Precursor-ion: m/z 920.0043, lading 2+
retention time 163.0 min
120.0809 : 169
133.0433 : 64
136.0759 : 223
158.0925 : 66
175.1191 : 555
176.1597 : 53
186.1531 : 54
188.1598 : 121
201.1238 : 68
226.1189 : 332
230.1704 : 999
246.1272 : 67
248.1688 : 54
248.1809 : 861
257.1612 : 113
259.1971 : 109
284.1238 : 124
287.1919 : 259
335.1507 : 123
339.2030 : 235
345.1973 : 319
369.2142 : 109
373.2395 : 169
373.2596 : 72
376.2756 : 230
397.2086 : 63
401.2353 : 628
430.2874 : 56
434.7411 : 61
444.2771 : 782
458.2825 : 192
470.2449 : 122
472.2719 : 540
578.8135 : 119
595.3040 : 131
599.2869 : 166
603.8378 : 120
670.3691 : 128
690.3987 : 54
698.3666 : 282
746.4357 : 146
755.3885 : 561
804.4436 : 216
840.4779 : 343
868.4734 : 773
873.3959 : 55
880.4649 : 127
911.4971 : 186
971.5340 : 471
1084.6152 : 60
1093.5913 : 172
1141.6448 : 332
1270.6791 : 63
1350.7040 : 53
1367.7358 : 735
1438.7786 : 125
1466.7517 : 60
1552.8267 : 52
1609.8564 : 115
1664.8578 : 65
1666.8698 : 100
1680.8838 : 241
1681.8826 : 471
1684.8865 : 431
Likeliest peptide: [TMT6plex]-GNAPEGLPQLMEVVR (high, 99%)
Mods: a TMT 6/10/11-plex tag on the N-terminus; Molecular formula: C77[13C]4H136N21[15N]O24S; Calculated mass: 1837.9923 Da; Precursor error: +0.9 ppm; Intensity explained: 65%; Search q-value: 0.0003; From protein: CCR4-NOT transcription complex subunit 1 (CNOT1, A5YKK6); Location: 1800-1814; Observed mass: 1837.994 Da
Ion assignments: 175.1191 is y1; 373.2596 is y3; 971.5340 is y8; 1084.6152 is y9; 1141.6448 is y10; 1270.6791 is y11; 1367.7358 is y12; 1438.7786 is y13; 1552.8267 is y14; 287.1919 is b1; 401.2353 is b2; 472.2719 is b3; 698.3666 is b5; 755.3885 is b6; 868.4734 is b7; 1093.5913 is b9; 1466.7517 is b12; 158.0925 is y1-NH3; 257.1612 is y2-NH3; 1350.7040 is y12-NH3; 259.1971 is a1; 373.2395 is a2; 444.2771 is a3; 670.3691 is a5; 840.4779 is a7; 911.4971 is prec-NH3++; 226.1189 is internal PQ; 284.1238 is internal PEG; 339.2030 is internal LPQ; 397.2086 is internal PEGL; 470.2449 is internal PQLM; 599.2869 is internal PQLME; 230.1704 is whole tag

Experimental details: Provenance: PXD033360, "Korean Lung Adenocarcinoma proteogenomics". The sample material stems from Homo sapiens. The sample was digested using trypsin. Spectra were acquired by HCD fragmentation; the instrument was Q Exactive.